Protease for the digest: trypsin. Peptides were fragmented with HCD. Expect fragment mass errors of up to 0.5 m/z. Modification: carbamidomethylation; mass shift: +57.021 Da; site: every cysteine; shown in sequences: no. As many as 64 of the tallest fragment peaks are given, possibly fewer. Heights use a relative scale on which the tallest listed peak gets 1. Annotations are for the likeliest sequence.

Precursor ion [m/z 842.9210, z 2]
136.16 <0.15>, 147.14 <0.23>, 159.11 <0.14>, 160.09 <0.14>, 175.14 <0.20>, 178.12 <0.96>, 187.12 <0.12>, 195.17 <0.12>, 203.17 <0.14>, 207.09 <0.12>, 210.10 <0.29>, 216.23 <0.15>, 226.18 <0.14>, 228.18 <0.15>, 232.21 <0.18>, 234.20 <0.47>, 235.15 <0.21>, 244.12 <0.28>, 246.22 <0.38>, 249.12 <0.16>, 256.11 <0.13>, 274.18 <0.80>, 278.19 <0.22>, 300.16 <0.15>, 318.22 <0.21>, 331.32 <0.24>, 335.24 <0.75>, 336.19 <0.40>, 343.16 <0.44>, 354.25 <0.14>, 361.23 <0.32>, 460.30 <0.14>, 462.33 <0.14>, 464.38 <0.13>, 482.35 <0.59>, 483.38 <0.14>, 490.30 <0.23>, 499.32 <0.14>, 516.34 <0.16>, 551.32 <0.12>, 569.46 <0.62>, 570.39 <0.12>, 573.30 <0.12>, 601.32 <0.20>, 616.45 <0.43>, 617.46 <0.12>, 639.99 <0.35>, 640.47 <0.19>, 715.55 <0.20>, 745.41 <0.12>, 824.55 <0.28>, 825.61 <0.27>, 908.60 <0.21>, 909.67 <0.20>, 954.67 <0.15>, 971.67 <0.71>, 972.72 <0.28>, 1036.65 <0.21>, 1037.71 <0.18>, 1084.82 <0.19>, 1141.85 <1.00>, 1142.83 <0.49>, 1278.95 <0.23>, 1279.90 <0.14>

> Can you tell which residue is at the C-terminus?
Arginine (R)

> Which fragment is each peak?
175.14  y1
232.21  y2
278.19  b2
331.32  y3
460.30  y4
516.34  a4
573.30  a5
601.32  b5
616.45  y6
617.46  y6+i
639.99  y12^2
715.55  y7
824.55  b7-H2O
971.67  y9
972.72  y9+i
1084.82  y10
1141.85  y11
1142.83  y11+i

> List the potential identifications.
YNEHGIQQVGVEVGR
Assignment confidence: near certain

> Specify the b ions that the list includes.
b2 and b5.

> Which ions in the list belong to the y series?
y1, y2, y3, y4, y6, y7, y9, y10, y11 and y12.

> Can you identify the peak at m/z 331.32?
It is y3 at m/z 331.32: the last 3 residues (VGR), charge 1+.